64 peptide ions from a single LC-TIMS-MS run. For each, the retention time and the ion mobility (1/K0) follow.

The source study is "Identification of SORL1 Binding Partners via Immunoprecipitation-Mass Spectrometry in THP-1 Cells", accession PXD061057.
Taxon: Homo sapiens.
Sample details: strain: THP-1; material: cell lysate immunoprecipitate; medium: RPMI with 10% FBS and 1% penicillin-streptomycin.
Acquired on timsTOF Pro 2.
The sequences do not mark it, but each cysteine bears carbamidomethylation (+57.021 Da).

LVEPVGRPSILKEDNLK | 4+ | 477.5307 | 36.8 min | 0.824
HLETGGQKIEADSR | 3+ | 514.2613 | 14.1 min | 0.810
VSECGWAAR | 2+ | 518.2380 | 22.1 min | 0.820
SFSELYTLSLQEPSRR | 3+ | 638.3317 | 49.7 min | 0.893
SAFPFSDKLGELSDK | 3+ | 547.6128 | 50.8 min | 0.779
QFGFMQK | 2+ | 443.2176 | 32.3 min | 0.777
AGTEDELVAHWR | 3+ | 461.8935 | 35.2 min | 0.765
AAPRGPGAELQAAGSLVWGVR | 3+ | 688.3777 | 55.0 min | 0.874
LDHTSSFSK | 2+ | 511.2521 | 12.4 min | 0.824
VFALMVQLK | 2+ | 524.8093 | 55.0 min | 0.848
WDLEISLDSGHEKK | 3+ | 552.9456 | 42.4 min | 0.798
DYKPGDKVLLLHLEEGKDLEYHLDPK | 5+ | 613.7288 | 48.5 min | 0.850
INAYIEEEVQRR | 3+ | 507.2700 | 31.4 min | 0.800
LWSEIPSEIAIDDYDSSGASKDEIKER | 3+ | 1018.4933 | 53.4 min | 1.082
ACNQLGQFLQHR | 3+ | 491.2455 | 34.8 min | 0.761
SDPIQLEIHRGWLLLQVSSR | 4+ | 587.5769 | 63.5 min | 0.813
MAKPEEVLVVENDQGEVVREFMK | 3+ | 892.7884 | 54.7 min | 1.062
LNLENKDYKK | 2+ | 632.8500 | 14.0 min | 0.935
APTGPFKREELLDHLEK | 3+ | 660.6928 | 35.8 min | 0.898
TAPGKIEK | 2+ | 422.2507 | 1.0 min | 0.779
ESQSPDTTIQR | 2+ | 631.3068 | 17.1 min | 0.928
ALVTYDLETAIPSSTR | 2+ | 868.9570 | 53.3 min | 1.101
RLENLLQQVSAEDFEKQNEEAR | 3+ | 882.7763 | 48.3 min | 1.044
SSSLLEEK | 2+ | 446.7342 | 19.2 min | 0.778
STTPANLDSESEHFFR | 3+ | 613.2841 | 40.6 min | 0.860
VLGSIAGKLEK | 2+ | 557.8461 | 28.0 min | 0.915
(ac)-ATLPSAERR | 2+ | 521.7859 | 23.1 min | 0.850
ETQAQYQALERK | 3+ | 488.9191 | 18.8 min | 0.753
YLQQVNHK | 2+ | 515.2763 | 10.6 min | 0.846
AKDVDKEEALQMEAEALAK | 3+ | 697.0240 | 41.3 min | 0.878
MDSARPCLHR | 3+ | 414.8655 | 13.4 min | 0.702
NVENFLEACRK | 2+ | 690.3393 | 32.5 min | 0.950
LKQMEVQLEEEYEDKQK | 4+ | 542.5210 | 33.2 min | 0.837
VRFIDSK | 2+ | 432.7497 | 17.1 min | 0.775
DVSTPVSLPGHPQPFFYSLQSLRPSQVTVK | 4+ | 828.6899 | 62.6 min | 1.065
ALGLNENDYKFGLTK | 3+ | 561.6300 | 45.4 min | 0.821
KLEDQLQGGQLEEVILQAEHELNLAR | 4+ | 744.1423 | 66.7 min | 0.934
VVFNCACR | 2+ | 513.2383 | 21.9 min | 0.807
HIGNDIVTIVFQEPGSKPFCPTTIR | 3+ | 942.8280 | 58.9 min | 1.074
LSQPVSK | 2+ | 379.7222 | 12.2 min | 0.722
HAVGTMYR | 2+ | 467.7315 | 11.8 min | 0.802
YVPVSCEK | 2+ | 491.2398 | 16.9 min | 0.782
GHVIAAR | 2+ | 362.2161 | 1.3 min | 0.725
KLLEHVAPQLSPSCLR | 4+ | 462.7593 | 37.9 min | 0.825
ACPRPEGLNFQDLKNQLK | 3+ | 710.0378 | 42.4 min | 0.975
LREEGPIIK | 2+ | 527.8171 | 20.4 min | 0.847
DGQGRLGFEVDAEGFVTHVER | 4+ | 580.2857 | 52.2 min | 0.870
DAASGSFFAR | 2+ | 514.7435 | 33.8 min | 0.820
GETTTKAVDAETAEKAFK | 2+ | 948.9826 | 26.7 min | 1.213
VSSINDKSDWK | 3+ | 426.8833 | 19.1 min | 0.745
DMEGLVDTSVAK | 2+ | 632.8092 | 41.7 min | 0.906
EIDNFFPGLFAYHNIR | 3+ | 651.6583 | 64.2 min | 0.931
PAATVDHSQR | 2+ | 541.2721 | 2.5 min | 0.872
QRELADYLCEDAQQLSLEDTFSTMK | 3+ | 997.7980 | 64.1 min | 1.020
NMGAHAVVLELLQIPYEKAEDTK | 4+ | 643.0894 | 62.3 min | 0.868
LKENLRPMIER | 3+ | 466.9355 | 24.4 min | 0.804
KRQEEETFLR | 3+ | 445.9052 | 15.7 min | 0.772
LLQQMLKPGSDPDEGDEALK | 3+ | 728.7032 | 42.4 min | 0.891
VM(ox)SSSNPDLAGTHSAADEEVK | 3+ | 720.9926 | 24.3 min | 0.905
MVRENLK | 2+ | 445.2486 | 10.8 min | 0.823
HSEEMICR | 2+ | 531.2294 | 12.7 min | 0.828
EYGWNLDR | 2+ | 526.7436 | 36.9 min | 0.844
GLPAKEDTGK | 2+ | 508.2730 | 9.7 min | 0.821
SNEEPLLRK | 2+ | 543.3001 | 16.1 min | 0.842